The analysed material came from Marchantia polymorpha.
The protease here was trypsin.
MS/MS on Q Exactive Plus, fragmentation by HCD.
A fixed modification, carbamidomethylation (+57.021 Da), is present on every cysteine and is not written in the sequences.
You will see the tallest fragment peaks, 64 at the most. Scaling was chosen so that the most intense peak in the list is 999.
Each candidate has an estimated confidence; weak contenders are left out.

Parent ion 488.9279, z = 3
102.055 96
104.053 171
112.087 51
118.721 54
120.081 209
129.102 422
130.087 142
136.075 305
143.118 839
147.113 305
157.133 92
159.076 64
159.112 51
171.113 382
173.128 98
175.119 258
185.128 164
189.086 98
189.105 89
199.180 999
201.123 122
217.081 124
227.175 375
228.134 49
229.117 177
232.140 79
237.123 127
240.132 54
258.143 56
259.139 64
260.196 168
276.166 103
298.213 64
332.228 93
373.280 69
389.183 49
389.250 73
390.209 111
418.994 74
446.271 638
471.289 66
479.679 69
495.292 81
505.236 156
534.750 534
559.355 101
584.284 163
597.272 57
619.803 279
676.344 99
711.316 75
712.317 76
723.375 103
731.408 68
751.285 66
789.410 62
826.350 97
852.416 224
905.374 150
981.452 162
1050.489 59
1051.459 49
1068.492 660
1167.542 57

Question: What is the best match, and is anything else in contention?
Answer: LLAVSEENNYGKK (prob. 99%)

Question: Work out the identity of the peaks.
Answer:
m/z 102.055: imm E
m/z 129.102: y1-H2O
m/z 130.087: y1-NH3
m/z 136.075: imm Y
m/z 143.118: AV-CO internal
m/z 147.113: y1
m/z 157.133: LA-CO internal
m/z 171.113: AV internal
m/z 185.128: LA internal
m/z 189.086: SE-CO internal
m/z 199.180: a2
m/z 217.081: SE internal
m/z 227.175: b2
m/z 240.132: AVS-H2O internal
m/z 258.143: AVS internal
m/z 298.213: b3
m/z 332.228: y3
m/z 495.292: y4
m/z 534.750: y9++
m/z 584.284: y10++
m/z 619.803: y11++
m/z 676.344: y12++
m/z 723.375: y6
m/z 852.416: y7
m/z 981.452: y8
m/z 1050.489: y9-H2O
m/z 1051.459: y9-NH3
m/z 1068.492: y9

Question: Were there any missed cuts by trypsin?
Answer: missed=1; after K12.